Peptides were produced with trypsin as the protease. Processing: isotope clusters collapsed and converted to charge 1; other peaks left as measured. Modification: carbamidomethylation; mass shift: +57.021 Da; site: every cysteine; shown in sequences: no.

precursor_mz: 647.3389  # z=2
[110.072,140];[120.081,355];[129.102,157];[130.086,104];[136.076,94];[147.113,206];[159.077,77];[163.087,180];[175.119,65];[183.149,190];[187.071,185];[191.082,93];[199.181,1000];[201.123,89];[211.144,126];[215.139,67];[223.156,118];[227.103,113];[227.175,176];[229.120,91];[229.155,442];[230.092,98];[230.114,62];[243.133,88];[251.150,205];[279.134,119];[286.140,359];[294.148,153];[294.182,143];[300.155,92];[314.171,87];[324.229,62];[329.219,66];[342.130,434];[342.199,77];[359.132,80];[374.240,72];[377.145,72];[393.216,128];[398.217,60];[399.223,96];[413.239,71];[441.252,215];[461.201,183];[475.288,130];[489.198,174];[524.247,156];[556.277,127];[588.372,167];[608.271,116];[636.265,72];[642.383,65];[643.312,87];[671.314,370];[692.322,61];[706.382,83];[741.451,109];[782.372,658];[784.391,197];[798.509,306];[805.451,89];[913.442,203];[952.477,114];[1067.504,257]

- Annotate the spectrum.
  199.181 = a2, 782.372 = y6, 342.130 = int PED, 286.140 = int IDG, 120.081 = immonium F, 1067.504 = y9, 441.252 = y3, 147.113 = y1, 227.175 = b2, 489.198 = int PEDF, 129.102 = y1-H2O, 294.182 = y2, 556.277 = y4, 952.477 = y8, 130.086 = y1-NH3, 399.223 = b4, 342.199 = b3, 636.265 = int PEDFF

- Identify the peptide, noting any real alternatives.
  - LIDGLPEDFFK: 0.99

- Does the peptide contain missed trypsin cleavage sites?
  Missed cleavages: none.

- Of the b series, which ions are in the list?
  b2, b3 and b4.

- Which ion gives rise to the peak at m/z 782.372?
  Ion: y6. m/z: 782.372. Corresponds to the last 6 residues (PEDFFK), charge 1+.

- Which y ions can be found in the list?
  y1, y2, y3, y4, y6, y8 and y9.